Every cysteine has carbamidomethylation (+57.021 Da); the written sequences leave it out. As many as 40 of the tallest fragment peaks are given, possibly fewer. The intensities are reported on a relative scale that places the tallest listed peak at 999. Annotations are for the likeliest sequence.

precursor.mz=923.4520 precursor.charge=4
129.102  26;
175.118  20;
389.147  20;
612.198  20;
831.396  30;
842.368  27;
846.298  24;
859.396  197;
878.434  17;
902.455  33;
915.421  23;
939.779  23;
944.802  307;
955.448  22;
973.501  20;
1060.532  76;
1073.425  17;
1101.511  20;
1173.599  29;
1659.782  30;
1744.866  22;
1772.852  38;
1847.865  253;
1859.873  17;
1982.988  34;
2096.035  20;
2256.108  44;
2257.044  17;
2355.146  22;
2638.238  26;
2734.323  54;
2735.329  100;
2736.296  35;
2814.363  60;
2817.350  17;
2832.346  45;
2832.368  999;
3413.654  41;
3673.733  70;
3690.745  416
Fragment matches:
y1 175.118
b3 389.147
a7 831.396
b7-NH3 842.368
b7 859.396
y8 902.455
y26³⁺ 944.802
y9 973.501
y10 1060.532
y11 1173.599
y16 1744.866
y18 1982.988
y19 2096.035
y20 2256.108
y21 2355.146
y24 2638.238
y25 2735.329
y26-H2O 2814.363
y26 2832.368
y31-NH3 3413.654
p 3690.745
Best hit: MEQKENVPPGPEVCITHQEGEKISANENSLAVR (90%)
Formula: C154H252N46O55S2
Share of listed intensity explained: 77%
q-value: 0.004
Taxon: Homo sapiens
Precursor neutral mass: 3689.779 Da
Order not shown by the fragments: M1-Q3, K4-V7, G10-E12, T16-H17, Q18-K22, N26-V32

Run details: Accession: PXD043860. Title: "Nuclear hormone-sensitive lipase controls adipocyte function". The analysed material came from Homo sapiens. Digestion enzyme: trypsin. The peptides were measured on Q Exactive. Where isotope peaks gave a fragment's charge, it was converted to its singly charged m/z.